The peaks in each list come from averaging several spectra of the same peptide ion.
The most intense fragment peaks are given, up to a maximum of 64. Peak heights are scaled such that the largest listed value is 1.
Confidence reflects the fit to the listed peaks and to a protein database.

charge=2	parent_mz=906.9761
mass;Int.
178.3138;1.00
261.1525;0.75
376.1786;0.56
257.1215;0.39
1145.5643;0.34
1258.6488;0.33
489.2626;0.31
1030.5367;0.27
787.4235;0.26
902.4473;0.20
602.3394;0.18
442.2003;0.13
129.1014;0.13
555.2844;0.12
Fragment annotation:
ion	m/z
y3+ +GGK	261.1525
y4+ +D	376.1786
y5+ +I	489.2626
y6+ +I	602.3394
y8+ +GQ	787.4235
y9+ +D	902.4473
y10+ +K	1030.5367
y11+ +D	1145.5643
y12+ +L	1258.6488
b3+ +AGQ	257.1215
b5+ +AN	442.2003
b6+ +L	555.2844
y1-H2O+	129.1014
Suggested sequence: AGQANLLDKDGQIIDGGK, near certain
Calculated mass: 1811.9377 Da | Intensity explained: 80% | Source protein: Guanine/hypoxanthine permease GhxP (ghxP, P0AF52) | Position in protein: 280-297 | Species: Escherichia coli

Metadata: The sample was obtained from Escherichia coli. Peptide fragmentation: HCD.